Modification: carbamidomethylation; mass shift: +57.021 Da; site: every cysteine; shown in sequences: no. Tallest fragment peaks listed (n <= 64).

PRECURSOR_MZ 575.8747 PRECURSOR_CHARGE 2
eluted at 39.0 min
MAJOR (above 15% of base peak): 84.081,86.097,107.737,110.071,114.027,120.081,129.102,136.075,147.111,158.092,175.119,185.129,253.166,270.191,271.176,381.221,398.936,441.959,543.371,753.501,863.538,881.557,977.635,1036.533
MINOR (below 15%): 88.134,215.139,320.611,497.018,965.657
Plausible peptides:
1. IRQPLLAALR - firm
Mods: none; Theoretical neutral mass: 1149.7346 Da; Intensity explained: 60%; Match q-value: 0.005; Protein match: PCI domain-containing protein (ASPBRDRAFT_112510, A0A1L9V346); Position in protein: 332-341; Organism: Aspergillus brasiliensis; Neutral mass: 1149.735 Da; Residues whose order the peaks leave open: I1-R2, P4-L5, L6-A8
What each peak is: 175.12 = y1 | 543.37 = y5 | 753.50 = y7 | 881.56 = y8 | 270.19 = b2 | 863.54 = b8 | 158.09 = y1-NH3 | 271.18 = y2-NH3 | 253.17 = b2-NH3 | 381.22 = b3-NH3 | 185.13 = internal-LA | 86.10 = L/I immonium

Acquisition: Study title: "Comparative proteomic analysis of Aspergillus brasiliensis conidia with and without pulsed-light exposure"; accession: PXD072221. Sample source (organism): Aspergillus brasiliensis CBS 101740. Recorded for this sample: strain: CBS 101740; material: conidia; treatment: untreated control; dose: 0 J/cm2. The proteins had been digested by trypsin. MS/MS acquired on Q Exactive HF.